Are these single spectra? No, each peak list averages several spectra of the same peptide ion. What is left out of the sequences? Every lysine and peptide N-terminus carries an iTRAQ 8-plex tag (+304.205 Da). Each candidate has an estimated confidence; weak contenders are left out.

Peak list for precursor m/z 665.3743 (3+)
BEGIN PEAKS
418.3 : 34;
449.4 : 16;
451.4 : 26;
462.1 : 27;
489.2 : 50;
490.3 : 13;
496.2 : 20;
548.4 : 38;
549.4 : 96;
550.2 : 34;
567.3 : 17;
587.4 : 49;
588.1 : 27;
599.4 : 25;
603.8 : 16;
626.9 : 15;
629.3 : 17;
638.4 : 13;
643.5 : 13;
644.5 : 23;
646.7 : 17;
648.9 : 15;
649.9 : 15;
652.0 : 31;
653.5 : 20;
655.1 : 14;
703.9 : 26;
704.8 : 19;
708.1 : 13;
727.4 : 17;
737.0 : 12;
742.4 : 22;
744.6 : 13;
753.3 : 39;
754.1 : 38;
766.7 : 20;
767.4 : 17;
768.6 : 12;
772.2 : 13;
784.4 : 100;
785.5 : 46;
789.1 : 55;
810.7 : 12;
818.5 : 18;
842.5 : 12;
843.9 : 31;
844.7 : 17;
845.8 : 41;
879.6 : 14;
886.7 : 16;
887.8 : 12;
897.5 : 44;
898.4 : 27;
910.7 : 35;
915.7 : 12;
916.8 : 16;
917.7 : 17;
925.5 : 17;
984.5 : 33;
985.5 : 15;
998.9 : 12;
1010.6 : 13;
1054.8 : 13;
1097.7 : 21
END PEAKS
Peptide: IAPGVGANLLGQHSAER (confidence 99%)
Intensity explained: 51%; Order not fixed by the main ion series: P3-G4, G6-N8
Assigned peaks: b1 or y12³⁺ = 418.3 | y8²⁺ = 449.4 | y4 = 462.1 | b2 = 489.2 | b2 13C = 490.3 | b9²⁺ = 549.4 | y5 = 599.4 | y12²⁺ = 626.9 | b4 = 643.5 | y6 = 727.4 | b5 = 742.4 | y15²⁺ = 753.3 | y7 = 784.4 | y7 13C = 785.5 | y16²⁺ = 789.1 | b14²⁺ = 810.7 | b15²⁺ = 845.8 | y8 = 897.5 | y8 13C = 898.4 | b16²⁺ = 910.7 | b8 = 984.5 | b8 13C = 985.5 | y9 = 1010.6 | b9 = 1097.7

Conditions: Source species: Arabidopsis thaliana. Fragmentation type: CID. Fragments were measured at unit resolution, so match them within 0.5 m/z.